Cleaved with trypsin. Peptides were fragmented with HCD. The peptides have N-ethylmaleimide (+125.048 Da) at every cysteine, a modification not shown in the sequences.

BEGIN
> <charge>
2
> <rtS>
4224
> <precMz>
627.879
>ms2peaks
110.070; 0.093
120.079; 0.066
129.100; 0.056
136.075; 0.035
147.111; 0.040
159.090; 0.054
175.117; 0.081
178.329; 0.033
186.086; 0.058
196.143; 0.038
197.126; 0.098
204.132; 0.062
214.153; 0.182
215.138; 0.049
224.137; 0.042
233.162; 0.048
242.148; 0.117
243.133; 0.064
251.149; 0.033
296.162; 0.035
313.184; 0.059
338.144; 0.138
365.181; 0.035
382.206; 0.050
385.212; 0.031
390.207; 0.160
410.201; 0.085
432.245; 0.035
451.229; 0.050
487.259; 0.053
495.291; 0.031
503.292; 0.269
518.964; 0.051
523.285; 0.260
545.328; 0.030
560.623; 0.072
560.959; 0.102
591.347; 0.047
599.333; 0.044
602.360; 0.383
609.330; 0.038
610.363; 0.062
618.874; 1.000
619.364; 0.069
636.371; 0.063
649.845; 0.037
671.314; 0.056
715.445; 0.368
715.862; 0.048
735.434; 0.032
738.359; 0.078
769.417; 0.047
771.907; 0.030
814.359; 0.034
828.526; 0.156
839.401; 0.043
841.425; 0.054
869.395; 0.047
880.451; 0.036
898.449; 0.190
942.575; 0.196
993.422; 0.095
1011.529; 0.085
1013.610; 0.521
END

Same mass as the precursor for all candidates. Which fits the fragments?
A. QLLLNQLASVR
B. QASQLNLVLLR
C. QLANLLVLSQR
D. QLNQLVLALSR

C; QLANLLVLSQR. For the b and y ions, the match counts are 3 for A, 1 for B, 10 for C and 3 for D.

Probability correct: 0.99
Fragment assignments: 618.874 = precursor-H2O^2, 1013.610 = y9, 602.360 = y5, 715.445 = y6, 503.292 = y4, 523.285 = b5-NH3, 942.575 = y8, 214.153 = a2, 390.207 = y3, 828.526 = y7, 242.148 = b2, 410.201 = b4-NH3, 175.117 = y1, 619.364 = precursor-NH3^2, 636.371 = b6-NH3, 313.184 = b3, 186.086 = internal AN, 224.137 = b2-H2O, 296.162 = b3-NH3, 735.434 = b7-NH3